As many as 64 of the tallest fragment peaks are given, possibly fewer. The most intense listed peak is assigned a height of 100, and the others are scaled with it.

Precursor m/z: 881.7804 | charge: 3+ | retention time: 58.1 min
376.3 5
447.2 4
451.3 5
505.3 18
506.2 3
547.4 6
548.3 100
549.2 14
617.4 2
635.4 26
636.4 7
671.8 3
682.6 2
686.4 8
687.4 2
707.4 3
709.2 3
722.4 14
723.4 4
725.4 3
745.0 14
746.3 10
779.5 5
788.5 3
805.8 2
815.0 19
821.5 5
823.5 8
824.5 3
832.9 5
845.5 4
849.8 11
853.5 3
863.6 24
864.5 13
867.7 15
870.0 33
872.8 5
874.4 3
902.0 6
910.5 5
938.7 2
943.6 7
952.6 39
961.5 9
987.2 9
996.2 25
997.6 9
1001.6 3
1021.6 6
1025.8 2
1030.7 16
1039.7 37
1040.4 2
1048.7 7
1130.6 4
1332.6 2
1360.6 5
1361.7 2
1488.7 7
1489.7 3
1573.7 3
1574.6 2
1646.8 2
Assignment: [TMTpro]-AEPGSPSAETEGASASSTSSPK[TMTpro], probability 99%
Modifications: a TMTpro tag on the N-terminus and a TMTpro tag on K22; Precursor mass error: +1.0 ppm; Explained intensity: 71%; Bonds covered: 16 of 21; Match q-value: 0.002; Source protein: Myristoylated alanine-rich C-kinase substrate (Marcks, P30009); Residues: 109-130; Peptide ends: one end was not made by the enzyme
Peak assignments: [(548.3, "y(2)+"), (952.6, "b(18)-H2O++"), (1039.7, "b(20)-H2O++"), (635.4, "y(3)+"), (996.2, "b(19)-H2O++"), (815.0, "b(15)-H2O++"), (505.3, "b(2)+"), (867.7, "b(16)++"), (549.2, "y(2)+ iso1"), (722.4, "y(4)+"), (745.0, "b(13)++"), (746.3, "b(5)+"), (997.6, "y(7)+"), (961.5, "b(18)++"), (823.5, "y(5)+"), (636.4, "y(3)+ iso1"), (1048.7, "b(20)++"), (1488.7, "b(13)+"), (902.0, "b(17)-H2O++"), (1021.6, "y(19)++"), (376.3, "b(1)+"), (910.5, "y(6)+"), (779.5, "b(14)-H2O++"), (451.3, "y(1)+"), (1360.6, "b(11)+"), (1130.6, "b(9)+"), (723.4, "y(4)+ iso1"), (788.5, "b(14)++"), (824.5, "y(5)+ iso1"), (1001.6, "b(8)+"), (671.8, "b(11)-H2O++"), (506.2, "b(2)+ iso1"), (1489.7, "b(13)+ iso1"), (617.4, "y(3)-H2O+"), (1646.8, "b(15)+"), (1361.7, "b(11)+ iso1")]

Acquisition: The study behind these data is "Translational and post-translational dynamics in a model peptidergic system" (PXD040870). The sample is from Rattus norvegicus. Sample conditions: strain: Sprague Dawley; material: supraoptic nucleus (neuronal cell bodies); group: treatments mixed within TMT plex: control and 48 h water deprivation; fraction: 13. The enzyme used for digestion was trypsin. The spectra come from Orbitrap Fusion Lumos, and fragmentation was by CID. MS2 resolution: low (0.5 m/z tolerance).